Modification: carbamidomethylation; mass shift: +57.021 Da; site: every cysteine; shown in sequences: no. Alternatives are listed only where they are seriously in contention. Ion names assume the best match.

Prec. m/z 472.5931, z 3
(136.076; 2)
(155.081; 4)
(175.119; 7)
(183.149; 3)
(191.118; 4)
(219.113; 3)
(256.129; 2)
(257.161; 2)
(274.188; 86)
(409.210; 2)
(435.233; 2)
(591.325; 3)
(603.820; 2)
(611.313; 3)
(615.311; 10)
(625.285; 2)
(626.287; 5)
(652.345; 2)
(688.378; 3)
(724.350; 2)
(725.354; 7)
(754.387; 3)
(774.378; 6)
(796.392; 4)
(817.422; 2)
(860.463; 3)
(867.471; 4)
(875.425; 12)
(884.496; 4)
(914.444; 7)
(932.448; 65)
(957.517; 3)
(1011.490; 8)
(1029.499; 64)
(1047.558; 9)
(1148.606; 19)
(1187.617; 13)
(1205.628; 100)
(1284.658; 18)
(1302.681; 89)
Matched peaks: 136.076 imm Y | 155.081 internal-PG | 175.119 y_1 | 183.149 a_2 | 256.129 internal-PGT | 257.161 y_2-NH3 | 274.188 y_2 | 615.311 y_5 | 688.378 internal-PGTYLR | 754.387 y_6-NH3 | 867.471 y_7-NH3 | 884.496 y_7 | 1047.558 y_8 | 1148.606 y_9 | 1187.617 y_10-H2O | 1205.628 y_10 | 1302.681 y_11
Best hit: LPGTYLRPEDVR
Match confidence: very high
Error: +0.4 ppm
Share of listed intensity explained: 61%
Observed mass: 1414.757 Da
Order not shown by the fragments: L6-R7, P8-D10

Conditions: Conditions of this sample: organism: Cuerna striata; material: spermatostyles (pooled from several males); extract: SDS-PAGE gel slice, in-gel tryptic digest; fraction: gel slice 3. The protein sample was treated with trypsin for digestion. Spectra from Orbitrap Fusion Lumos.